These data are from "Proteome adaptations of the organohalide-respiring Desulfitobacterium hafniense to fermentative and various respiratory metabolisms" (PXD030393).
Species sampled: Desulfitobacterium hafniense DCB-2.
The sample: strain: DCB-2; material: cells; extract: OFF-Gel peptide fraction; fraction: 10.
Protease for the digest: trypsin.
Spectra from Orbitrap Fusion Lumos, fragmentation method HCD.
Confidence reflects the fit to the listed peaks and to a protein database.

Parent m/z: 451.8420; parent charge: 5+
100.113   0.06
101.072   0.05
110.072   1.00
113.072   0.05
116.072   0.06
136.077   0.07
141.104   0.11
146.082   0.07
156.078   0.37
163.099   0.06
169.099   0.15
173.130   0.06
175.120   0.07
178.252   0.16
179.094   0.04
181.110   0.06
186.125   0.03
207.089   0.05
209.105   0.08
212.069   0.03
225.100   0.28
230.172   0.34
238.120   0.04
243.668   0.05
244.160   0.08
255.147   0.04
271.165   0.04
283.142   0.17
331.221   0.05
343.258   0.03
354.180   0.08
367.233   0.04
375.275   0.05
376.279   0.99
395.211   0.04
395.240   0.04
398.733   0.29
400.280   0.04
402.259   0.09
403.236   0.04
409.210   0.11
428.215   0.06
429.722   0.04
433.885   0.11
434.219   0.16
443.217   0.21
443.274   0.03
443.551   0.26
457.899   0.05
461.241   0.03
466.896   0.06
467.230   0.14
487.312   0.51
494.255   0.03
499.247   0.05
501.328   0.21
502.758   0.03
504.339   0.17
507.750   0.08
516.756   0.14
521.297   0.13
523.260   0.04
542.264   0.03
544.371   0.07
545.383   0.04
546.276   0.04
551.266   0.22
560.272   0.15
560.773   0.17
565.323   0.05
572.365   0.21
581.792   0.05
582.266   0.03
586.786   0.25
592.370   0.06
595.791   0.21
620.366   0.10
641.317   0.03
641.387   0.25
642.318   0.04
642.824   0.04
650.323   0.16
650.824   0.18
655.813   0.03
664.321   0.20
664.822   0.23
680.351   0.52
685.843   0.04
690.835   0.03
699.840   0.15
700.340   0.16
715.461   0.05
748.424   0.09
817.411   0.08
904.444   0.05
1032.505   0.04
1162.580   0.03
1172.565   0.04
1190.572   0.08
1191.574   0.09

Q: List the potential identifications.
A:
1) [TMT6plex]-TAYDHSQSAHAPANAQK[TMT6plex] (confidence 0.99)

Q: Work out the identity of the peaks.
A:
m/z 101.07: immonium Q
m/z 110.07: immonium H
m/z 136.08: immonium Y
m/z 141.10: internal AP-CO
m/z 169.10: internal AP
m/z 181.11: internal AH-CO
m/z 207.09: internal HS-H2O
m/z 209.11: internal AH
m/z 225.10: internal HS
m/z 230.17: cleaved tag
m/z 244.16: y2-NH3++
m/z 283.14: internal PAN
m/z 331.22: b1
m/z 354.18: internal APAN
m/z 376.28: y1
m/z 402.26: b2
m/z 409.21: b5++
m/z 443.22: b10+++
m/z 443.55: b10+++ isotope
m/z 466.90: b11+++
m/z 487.31: y2-NH3
m/z 499.25: b12+++
m/z 504.34: y2
m/z 507.75: b7-H2O++
m/z 516.76: b7++
m/z 551.27: b8-H2O++
m/z 560.27: b8++
m/z 560.77: b8++ isotope
m/z 565.32: b3
m/z 586.79: b9-H2O++
m/z 595.79: b9++
m/z 655.81: b10-NH3++
m/z 664.32: b10++
m/z 664.82: b10++ isotope
m/z 680.35: b4
m/z 690.84: b11-H2O++
m/z 699.84: b11++
m/z 700.34: b11++ isotope
m/z 817.41: b5
m/z 904.44: b6
m/z 1032.51: b7
m/z 1162.58: a9
m/z 1172.57: b9-H2O
m/z 1190.57: b9
m/z 1191.57: b9 isotope